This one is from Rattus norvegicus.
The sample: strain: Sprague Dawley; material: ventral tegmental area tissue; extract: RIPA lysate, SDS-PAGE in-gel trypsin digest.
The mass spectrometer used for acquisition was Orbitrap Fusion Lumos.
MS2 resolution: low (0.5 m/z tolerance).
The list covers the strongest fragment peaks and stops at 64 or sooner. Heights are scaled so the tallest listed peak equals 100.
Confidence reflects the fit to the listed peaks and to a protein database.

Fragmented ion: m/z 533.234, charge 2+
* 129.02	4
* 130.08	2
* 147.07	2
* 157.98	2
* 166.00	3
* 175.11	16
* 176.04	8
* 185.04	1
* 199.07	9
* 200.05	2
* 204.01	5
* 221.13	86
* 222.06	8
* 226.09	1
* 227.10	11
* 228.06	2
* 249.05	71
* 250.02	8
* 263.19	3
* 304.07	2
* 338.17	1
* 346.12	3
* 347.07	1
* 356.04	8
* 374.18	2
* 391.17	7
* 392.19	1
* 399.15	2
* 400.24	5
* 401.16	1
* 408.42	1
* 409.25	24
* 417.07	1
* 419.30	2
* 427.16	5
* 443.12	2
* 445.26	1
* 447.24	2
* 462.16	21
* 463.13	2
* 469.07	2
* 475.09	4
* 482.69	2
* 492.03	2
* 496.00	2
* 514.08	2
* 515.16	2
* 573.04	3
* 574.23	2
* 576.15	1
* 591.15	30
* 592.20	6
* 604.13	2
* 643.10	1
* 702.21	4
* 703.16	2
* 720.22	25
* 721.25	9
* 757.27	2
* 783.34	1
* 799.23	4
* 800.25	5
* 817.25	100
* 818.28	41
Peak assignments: y7 = 817.25 | a2 = 221.13 | b2 = 249.05 | y7 13C = 818.28 | y5 = 591.15 | y6 = 720.22 | y7(2+) = 409.25 | y4 = 462.16 | y1 = 175.11 | y6 13C = 721.25 | y3 = 391.17 | y5 13C = 592.20 | y7-NH3 = 800.25 | y6-H2O = 702.21 | y7-H2O = 799.23 | b4 = 475.09 | b3 = 346.12 | b5 = 604.13 | y4 13C = 463.13 | y3 13C = 392.19
Likeliest peptide: [Ammonia-loss]-QHPEEASER
Confidence in the match: 99%
Modifications: ammonia loss on the N-terminus; Bonds covered: 6 of 8; Protein: Tight junction protein ZO-1 (Tjp1, A0A0G2K2P5); Position in protein: 1117-1125; Organism: Rattus norvegicus